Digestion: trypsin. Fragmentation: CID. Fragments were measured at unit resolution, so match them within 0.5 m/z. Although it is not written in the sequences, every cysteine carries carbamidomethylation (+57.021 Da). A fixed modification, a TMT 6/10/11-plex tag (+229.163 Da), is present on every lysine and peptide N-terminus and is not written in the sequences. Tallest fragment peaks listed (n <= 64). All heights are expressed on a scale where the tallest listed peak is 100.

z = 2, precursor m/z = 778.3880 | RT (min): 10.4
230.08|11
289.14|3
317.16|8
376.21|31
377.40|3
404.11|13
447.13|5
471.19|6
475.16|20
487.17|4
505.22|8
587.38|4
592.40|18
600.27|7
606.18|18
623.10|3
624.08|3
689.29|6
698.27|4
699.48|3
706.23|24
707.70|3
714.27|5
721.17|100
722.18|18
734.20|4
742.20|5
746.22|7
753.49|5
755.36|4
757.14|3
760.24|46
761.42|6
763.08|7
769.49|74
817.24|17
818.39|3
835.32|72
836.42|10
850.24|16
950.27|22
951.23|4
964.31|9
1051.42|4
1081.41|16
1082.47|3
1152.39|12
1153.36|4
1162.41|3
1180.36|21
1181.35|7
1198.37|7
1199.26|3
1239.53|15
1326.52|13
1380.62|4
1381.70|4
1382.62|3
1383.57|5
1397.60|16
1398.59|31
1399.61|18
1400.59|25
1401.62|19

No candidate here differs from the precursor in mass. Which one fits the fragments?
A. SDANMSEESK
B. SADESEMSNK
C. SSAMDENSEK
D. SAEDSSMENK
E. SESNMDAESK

C - SSAMDENSEK. The counts of b and y ions that match are 8 for A, 4 for B, 18 for C, 4 for D and 6 for E.

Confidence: secure
Ions assigned:
a1 289.14
b1 317.16
y1 or a2 376.21
b2 404.11
a3 447.13
b3 475.16
y2-H2O 487.17
y2 505.22
y3 592.40
b4 606.18
y4-NH3 689.29
y4 706.23
b5 721.17
b5 isotope 722.18
precursor-H2O 2+ 769.49
y5-H2O 817.24
y5 835.32
y5 isotope 836.42
b6 850.24
y6 950.27
y6 isotope 951.23
b7 964.31
b8 1051.42
y7 1081.41
y7 isotope 1082.47
y8 1152.39
y8 isotope 1153.36
b9-H2O 1162.41
b9 1180.36
b9 isotope 1181.35
y9 1239.53